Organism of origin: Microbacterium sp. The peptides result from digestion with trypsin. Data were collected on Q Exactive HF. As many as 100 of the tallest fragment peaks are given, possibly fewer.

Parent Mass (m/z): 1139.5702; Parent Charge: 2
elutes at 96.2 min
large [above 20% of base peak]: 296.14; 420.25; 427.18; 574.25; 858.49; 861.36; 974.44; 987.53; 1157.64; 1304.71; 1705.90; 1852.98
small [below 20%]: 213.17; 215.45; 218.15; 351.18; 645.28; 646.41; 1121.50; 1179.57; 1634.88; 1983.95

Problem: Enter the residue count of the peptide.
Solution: Number of residues: 21.

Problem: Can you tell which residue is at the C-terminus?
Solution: Lysine, written K.

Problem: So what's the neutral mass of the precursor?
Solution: With 1.00728 as the proton mass, (m/z − 1.00728) × 2 = 2277.126 Da.

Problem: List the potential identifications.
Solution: TGHMFASEIFGIEPDLITTAK
Certainty: secure, 99%

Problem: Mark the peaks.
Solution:
- b(3)+, 296.14
- b(4)+, 427.18
- y(8)+, 858.49
- y(4)+, 420.25
- b(9)+, 974.44
- y(12)+, 1304.71
- y(11)+, 1157.64
- b(5)+, 574.25
- y(9)+, 987.53
- b(8)+, 861.36
- b(6)+, 645.28
- b(10)+, 1121.50
- y(6)+, 646.41
- y(2)+, 218.15

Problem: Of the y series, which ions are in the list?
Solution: y2, y4, y6, y8, y9, y11 and y12.

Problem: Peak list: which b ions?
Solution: b3, b4, b5, b6, b8, b9 and b10.

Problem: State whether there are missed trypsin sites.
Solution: No missed cleavages.

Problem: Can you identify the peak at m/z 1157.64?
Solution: The signal at m/z 1157.64 corresponds to y(11)+, namely the last 11 residues (GIEPDLITTAK), charge 1+.